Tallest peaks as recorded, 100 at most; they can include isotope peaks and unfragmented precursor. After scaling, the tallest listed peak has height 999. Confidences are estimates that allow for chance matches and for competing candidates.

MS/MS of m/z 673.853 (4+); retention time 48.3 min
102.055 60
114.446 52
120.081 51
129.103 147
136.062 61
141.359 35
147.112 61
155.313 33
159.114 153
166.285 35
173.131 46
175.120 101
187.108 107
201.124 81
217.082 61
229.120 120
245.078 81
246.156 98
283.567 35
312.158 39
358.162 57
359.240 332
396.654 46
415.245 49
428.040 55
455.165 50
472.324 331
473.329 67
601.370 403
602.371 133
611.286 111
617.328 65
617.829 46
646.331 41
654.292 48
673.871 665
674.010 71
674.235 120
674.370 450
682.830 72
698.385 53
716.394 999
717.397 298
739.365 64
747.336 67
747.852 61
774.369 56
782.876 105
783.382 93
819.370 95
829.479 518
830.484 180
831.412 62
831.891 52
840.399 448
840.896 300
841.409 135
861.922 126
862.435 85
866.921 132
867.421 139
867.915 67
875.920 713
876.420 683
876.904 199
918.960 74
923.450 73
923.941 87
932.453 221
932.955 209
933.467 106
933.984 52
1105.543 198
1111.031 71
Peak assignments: 102.055 [imm E], 159.114 [a2+], 175.120 [y1+], 187.108 [b2+], 201.124 [internal-VT], 217.082 [internal-DE-CO], 229.120 [internal-LD], 245.078 [internal-DE], 246.156 [y2+], 358.162 [internal-LDE], 359.240 [y3+], 415.245 [y7++], 472.324 [y4+], 473.329 [y4+ isotope], 601.370 [y5+], 602.371 [y5+ isotope], 611.286 [b6+], 682.830 [b13++], 698.385 [y6-H2O+], 716.394 [y6+], 717.397 [y6+ isotope], 739.365 [b14++], 774.369 [b15-NH3++], 782.876 [b15++], 783.382 [b15++ isotope], 829.479 [y7+], 830.484 [y7+ isotope], 831.891 [b16-NH3++], 840.399 [b16++], 840.896 [b16++ isotope], 866.921 [b17-H2O++], 867.421 [b17-H2O++ isotope], 867.915 [b17-H2O++ 2nd isotope], 875.920 [b17++], 876.420 [b17++ isotope], 923.450 [b18-H2O++], 923.941 [b18-NH3++], 932.453 [b18++], 932.955 [b18++ isotope], 1111.031 [b21++]
Putative IDs:
- SVTEGHPDKVADQISDAILDEIIAR - very strong
Modifications: none; Chemical formula: C115H190N32O42; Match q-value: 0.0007; From protein: S-adenosylmethionine synthase (metK, A0A1M6I210); Precursor neutral mass: 2691.383 Da; Residues the ladder does not order: S1-V2, T3-H6, P7-Q13

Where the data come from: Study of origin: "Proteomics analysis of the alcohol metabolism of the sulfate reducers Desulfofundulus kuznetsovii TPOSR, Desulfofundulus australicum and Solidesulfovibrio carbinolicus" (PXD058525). Conditions of this sample: organism: Desulfofundulus kuznetsovii; strain: TPOSR; material: cells; genotype: wild type; treatment: electron donor: butanol; dose: 5 mM; medium: sulfate basal medium with cobalt and vitamin B12; time: mid-exponential phase; setting: 55 °C. The protease here was trypsin. How were the spectra acquired? On Orbitrap Exploris 480, using HCD.